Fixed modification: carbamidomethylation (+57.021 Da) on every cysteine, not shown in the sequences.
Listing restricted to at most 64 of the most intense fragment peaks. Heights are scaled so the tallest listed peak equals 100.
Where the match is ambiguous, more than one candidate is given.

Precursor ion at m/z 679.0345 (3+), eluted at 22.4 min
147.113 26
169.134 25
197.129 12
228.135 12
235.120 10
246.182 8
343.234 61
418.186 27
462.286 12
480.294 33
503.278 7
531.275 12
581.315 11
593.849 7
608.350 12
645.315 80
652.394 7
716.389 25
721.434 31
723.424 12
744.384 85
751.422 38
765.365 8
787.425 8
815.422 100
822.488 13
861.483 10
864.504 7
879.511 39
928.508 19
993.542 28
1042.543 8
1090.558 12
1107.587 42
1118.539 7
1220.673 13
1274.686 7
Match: RNM[Oxidation]INVALNNGTLQHPVK
Confidence in the match: confident, 99%
Next best: none
Monoisotopic mass: 2034.0793 Da
Error: +1.2 ppm
Matched intensity: 95%
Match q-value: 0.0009
Precursor neutral mass: 2034.082 Da
Peak identities:
147.113 26 y1
169.134 25 PV-CO internal
197.129 12 PV internal
228.135 12 IN internal
235.120 10 HP internal
246.182 8 y2
343.234 61 y3
418.186 27 b3
462.286 12 y4-H2O
480.294 33 y4
503.278 7 a4
531.275 12 b4
581.315 11 b5-CH4SO
593.849 7 unknown
608.350 12 y5
645.315 80 b5
652.394 7 unknown
716.389 25 a6
721.434 31 y6
723.424 12 unknown
744.384 85 b6
751.422 38 b7-CH4SO
765.365 8 unknown
787.425 8 a7
815.422 100 b7
822.488 13 y7
861.483 10 y8-H2O
864.504 7 b8-CH4SO
879.511 39 y8
928.508 19 b8
993.542 28 y9
1042.543 8 b9
1090.558 12 y10-NH3
1107.587 42 y10
1118.539 7 unknown
1220.673 13 y11
1274.686 7 y12-NH3

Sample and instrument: The sample was digested using trypsin. For these spectra the fragmentation method was HCD.